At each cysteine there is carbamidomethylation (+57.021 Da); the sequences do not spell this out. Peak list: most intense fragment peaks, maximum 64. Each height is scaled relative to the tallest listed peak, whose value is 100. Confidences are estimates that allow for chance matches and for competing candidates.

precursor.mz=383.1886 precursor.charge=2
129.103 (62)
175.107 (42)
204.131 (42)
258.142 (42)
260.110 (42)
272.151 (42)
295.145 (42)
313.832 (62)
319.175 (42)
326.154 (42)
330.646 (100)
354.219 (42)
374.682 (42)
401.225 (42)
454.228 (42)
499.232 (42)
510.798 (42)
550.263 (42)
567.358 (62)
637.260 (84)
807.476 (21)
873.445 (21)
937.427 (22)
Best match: KSSGSGDK (90%)
Mods: none; Precursor error: -5.0 ppm; Matched intensity: 22%; Cleavages seen: 2 of 7; Measured neutral mass: 764.363 Da; Order taken from the database: S3-K8
Assigned peaks: 550.26 y6 | 637.26 y7 | 129.10 y1-H2O | 374.68 precursor-NH3++

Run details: The sample was digested using trypsin.